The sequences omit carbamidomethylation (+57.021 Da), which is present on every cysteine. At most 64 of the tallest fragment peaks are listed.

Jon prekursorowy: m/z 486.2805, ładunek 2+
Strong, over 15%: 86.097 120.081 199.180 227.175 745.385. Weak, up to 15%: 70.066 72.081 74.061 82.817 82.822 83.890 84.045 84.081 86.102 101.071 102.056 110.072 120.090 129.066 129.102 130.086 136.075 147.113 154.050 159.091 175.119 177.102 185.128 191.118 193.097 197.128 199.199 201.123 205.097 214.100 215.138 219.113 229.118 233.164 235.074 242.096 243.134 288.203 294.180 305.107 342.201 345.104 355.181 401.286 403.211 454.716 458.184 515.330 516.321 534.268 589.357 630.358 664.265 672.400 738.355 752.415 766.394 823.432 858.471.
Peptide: LLDDNLIR
Probability: 0.99
Lower-ranked matches: none in contention
Molecular formula: C42H74N12O14
Calculated monoisotopic mass: 970.5447 Da
Precursor error: +1.7 ppm
Explained intensity: 58%
Bonds covered: 7 of 7
Organism: Psylliodes chrysocephalus
Order not fixed by the main ion series: none
Fragment assignments: imm. L/I = 86.10, y1 = 175.12, a2 = 199.18, internal-LD-CO = 201.12, b2 = 227.18, internal-LD = 229.12, y2 = 288.20, b3 = 342.20, internal-DDN = 345.10, y3 = 401.29, y4 = 515.33, y5 = 630.36, y6 = 745.39, y7 = 858.47

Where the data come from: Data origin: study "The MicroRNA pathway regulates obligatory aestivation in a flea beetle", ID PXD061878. The sample originates from Psylliodes chrysocephalus. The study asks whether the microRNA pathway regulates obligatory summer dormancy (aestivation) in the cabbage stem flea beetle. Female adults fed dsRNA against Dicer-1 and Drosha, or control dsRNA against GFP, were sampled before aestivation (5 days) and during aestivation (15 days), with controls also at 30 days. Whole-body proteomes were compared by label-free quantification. Recorded for this sample: material: whole body, adult females (pool of 4). Protein cleavage by trypsin. The mass spectrometer used was Q Exactive, with HCD as the fragmentation method.